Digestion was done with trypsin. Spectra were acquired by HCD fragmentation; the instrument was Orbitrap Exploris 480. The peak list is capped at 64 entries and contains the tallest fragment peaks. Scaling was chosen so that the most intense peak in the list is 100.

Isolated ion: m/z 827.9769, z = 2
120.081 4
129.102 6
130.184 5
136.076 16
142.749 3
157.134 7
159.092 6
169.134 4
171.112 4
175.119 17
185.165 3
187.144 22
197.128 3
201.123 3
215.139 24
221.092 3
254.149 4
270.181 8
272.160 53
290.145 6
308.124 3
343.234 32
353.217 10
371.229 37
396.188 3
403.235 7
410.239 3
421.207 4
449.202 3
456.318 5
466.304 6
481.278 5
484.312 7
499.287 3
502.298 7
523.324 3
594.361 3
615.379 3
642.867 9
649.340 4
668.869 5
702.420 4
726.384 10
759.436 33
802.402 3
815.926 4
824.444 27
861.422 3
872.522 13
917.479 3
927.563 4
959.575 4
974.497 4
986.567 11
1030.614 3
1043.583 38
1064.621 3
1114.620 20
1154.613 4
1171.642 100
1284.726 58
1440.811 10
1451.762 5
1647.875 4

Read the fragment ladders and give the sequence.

A neutral mass of 1653.939 Da follows from the precursor at m/z 827.9769 with charge 2+.

y series (read from the C-terminus; start 19.018, water plus a proton):
y1 175.119: +156.101 = R
y2 290.145: +115.026 = D
y4 502.298: +212.153 = a gap (could be L/I + V, in either order)
y5 615.379: +113.081 = L/I
y6 702.420: +87.041 = S
y7 759.436: +57.016 = G
y8 872.522: +113.086 = L/I
y9 986.567: +114.045 = N
y10 1043.583: +57.016 = G
y11 1114.620: +71.037 = A
y12 1171.642: +57.022 = G
y13 1284.726: +113.084 = L/I
y ion 1440.811: +156.085 = a gap (could be R, or G + V, in either order)
Last y -> MH+ (whole peptide): 214.14 = a gap (could be L/I + T, in either order)

The b series is read from the N-terminus and starts from a proton (1.007):
b2 215.139: +214.132 = a gap (could be L/I + T, in either order)
b3 272.160: +57.021 = G
b4 371.229: +99.069 = V
b5 484.312: +113.083 = L/I

What the steps support is <gap 214.132>GVLGAGNLGSL<gap 212.153>DR; they leave the rest open. L is written for L/I.

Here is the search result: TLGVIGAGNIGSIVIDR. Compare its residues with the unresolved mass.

214.132: TL, 214.132 by calculation
212.153: VI, 212.152 by calculation
Total: 1653.941 Da calculated, 1653.939 Da from the precursor.

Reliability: secure
Assignments:
* 1171.642 = y12
* 1284.726 = y13
* 272.160 = b3
* 1043.583 = y10
* 371.229 = b4
* 759.436 = y7
* 343.234 = a4
* 215.139 = b2
* 187.144 = a2
* 1114.620 = y11
* 175.119 = y1
* 872.522 = y8
* 986.567 = y9
* 353.217 = b4-H2O
* 1440.811 = y15
* 642.867 = y13^2+
* 270.181 = internal LGV
* 502.298 = y4
* 484.312 = b5
* 290.145 = y2
* 466.304 = b5-H2O
* 456.318 = a5
* 171.112 = internal LG
* 254.149 = b3-H2O
* 702.420 = y6
* 1154.613 = y12-NH3
* 594.361 = b7-H2O
* 615.379 = y5
* 523.324 = b6-H2O
* 197.128 = b2-H2O
Probable co-eluting peptide: LSYGLDGQPVDSANHVLNLLAER [z=3] - b2 201.123, b4 421.207, y8 927.563, y9 1064.621, y13 1451.762, y15 1647.875